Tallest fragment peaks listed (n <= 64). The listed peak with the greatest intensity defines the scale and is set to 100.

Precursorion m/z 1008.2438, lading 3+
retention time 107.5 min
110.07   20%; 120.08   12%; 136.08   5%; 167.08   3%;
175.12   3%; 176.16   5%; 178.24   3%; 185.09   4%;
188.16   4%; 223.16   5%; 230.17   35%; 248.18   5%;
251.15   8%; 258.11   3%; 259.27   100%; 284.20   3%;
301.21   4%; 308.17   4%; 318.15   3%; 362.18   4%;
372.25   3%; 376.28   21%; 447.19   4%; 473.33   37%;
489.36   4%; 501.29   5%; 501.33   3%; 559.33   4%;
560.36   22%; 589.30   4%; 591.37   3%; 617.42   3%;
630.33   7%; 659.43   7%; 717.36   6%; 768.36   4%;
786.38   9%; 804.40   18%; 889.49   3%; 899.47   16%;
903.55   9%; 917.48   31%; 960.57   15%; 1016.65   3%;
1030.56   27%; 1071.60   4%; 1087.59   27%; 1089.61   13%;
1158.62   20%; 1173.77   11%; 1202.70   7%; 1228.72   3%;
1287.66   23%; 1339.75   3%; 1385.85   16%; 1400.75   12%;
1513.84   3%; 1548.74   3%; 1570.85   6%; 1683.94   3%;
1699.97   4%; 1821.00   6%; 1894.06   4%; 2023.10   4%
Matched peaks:
- y2, 473.33
- tag ion, 230.17
- b7, 917.48
- b8, 1030.56
- b9, 1087.59
- b11, 1287.66
- y3, 560.36
- y1, 376.28
- b10, 1158.62
- H immonium, 110.07
- b6, 804.40
- b7-18, 899.47
- y7, 960.57
- y8, 1089.61
- b12, 1400.75
- F immonium, 120.08
- y6, 903.55
- b6-18, 786.38
- internal IH, 251.15
- b4, 630.33
- y4, 659.43
- y9, 1202.70
- b14, 1570.85
- b5, 717.36
- b16, 1821.00
- internal IH-28, 223.16
- b3, 501.29
- internal SP, 185.09
- y8-18, 1071.60
- b1, 301.21
- internal GIH, 308.17
- a7, 889.49
- b13, 1513.84
- internal LLG, 284.20
- b15, 1683.94
- internal SP-18, 167.08
- y10, 1339.75
- internal GAE, 258.11
- b2, 372.25
Matches:
  (+229.16)-AAEESSLLGAELLGIHLEGPFVSPK(+229.16) (90%)
Modifications: a TMT 6/10/11-plex tag on the N-terminus and a TMT 6/10/11-plex tag on K25 | Chemical formula: C132[13C]8H226N30[15N]2O41 | Calculated monoisotopic mass: 3021.6792 Da | Precursor error: +10.0 ppm | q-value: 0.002 | Protein match: N-acetylglucosamine-6-phosphate deacetylase (nagA, O34450) | Protein positions: 119-143 | Taxon: Bacillus subtilis

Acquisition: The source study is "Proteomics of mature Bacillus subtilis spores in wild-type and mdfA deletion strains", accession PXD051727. This sample is of Bacillus subtilis PY79 origin. The sample: strain: PY79; material: mature spores; extract: high pH reversed-phase peptide fraction; fraction: 5. The sample was digested using trypsin. Source instrument: Orbitrap Fusion.